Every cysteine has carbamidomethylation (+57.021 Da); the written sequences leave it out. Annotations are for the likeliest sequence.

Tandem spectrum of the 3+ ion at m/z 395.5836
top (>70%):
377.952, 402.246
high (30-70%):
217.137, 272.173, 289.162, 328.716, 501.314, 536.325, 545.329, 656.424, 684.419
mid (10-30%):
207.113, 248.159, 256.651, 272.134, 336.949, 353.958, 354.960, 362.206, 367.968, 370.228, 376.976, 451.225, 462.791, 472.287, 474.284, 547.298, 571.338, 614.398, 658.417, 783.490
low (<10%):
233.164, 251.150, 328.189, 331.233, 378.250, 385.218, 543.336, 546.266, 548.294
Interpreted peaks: 289.162 = y2 +NR, 402.246 = y3 +I, 501.314 = y4 +V, 614.398 = y5 +L, 462.791 = y8++ +RGP, 536.325 = y9++ +F, 474.284 = b4, 571.338 = b5 +P, 684.419 = b6 +L, 783.490 = b7 +V, 272.134 = y2-NH3, 385.218 = y3-NH3, 233.164 = a2, 543.336 = a5, 656.424 = a6
Potential peptides: {"LFRGPLVINR": 0.99}
Modified residues: none
Formula: C55H93N17O12
Precursor error: +8.4 ppm
Cleavages seen: 7 of 9
Taxon: Homo sapiens
Precursor neutral mass: 1183.729 Da
Order not shown by the fragments: R3-G4, N9-R10

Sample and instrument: Material from Homo sapiens was analysed. Sample conditions: run type: fraction series; material: cell lysate tryptic digest; method: 2D SCX-RP UHPLC-MS/MS, long gradients; fraction: SCX 500 mM salt step. Proteins were proteolysed with trypsin. Method used for fragmentation: HCD.